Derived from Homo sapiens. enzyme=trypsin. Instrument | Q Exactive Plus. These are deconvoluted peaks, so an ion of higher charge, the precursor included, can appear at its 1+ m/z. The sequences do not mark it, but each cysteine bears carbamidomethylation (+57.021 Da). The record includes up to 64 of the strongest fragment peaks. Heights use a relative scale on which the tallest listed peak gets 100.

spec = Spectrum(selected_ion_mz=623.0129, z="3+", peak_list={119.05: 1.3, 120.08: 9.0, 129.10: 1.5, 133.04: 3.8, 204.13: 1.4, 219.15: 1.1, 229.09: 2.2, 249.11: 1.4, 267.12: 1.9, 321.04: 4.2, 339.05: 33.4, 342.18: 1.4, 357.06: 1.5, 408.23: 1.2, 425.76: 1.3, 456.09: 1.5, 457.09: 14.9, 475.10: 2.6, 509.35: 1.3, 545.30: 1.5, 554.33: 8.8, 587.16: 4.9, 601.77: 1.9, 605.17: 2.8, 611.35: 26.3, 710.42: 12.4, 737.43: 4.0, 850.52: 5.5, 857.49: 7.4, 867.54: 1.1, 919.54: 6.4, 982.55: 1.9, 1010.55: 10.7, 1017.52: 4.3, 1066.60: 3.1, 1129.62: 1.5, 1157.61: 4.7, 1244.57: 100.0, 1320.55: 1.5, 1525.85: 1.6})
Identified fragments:
y2 +GK 204.13
y6 554.33
y7 +G 611.35
y8 +V 710.42
y9 +F 857.49
y10 +C 1017.52
y15 1525.85
b2 +NN 229.09
b3 +L 342.18
b7 737.43
b8 +L 850.52
b8++ 425.76
b9 +C 1010.55
b10 +F 1157.61
y1-H2O 129.10
a9 982.55
a10 1129.62
PPGVG internal 408.23
F immonium 120.08
C(cam) immonium 133.04
Top candidate: NNLKGPILCFVGPPGVGK
ID confidence: 99%
PTMs: only the fixed ones
Precursor mass error: -0.9 ppm
Matched intensity: 37%
Backbone bonds with an ion: 9 of 17
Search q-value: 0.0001
Protein match: Lon protease homolog 2, peroxisomal (LONP2, Q86WA8)
Protein positions: 364-381
Measured neutral mass: 1866.017 Da